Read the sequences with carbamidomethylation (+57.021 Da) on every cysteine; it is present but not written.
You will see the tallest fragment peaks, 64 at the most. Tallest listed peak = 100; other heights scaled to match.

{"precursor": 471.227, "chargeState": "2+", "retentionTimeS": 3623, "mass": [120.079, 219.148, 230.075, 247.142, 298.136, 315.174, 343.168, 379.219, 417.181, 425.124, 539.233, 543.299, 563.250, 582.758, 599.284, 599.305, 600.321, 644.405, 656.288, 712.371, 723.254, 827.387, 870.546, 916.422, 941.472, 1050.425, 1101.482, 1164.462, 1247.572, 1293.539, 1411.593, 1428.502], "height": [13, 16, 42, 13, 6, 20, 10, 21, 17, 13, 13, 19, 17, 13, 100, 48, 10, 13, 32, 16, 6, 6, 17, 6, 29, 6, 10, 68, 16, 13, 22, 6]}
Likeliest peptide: GGDLGYFGR (0.90)
Chemical formula: C42H60N12O13
Monoisotopic mass: 940.4403 Da
Cleavages seen: 3 of 8
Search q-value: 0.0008
Protein match: Peptidyl-prolyl cis-trans isomerase (D915_008587, A0A2H1C0I1)
Species: Fasciola hepatica
What each peak is: 120.079 Imm-F; 230.075 b3; 563.250 b6; 599.284 y5; 712.371 y6

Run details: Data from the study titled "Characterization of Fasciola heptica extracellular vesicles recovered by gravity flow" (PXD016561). This one is from Fasciola hepatica. Conditions of this sample: material: extracellular vesicles from excretory-secretory products; time: adult stage, 5 h culture; extract: gravity flow dialysis isolation. The protease here was trypsin.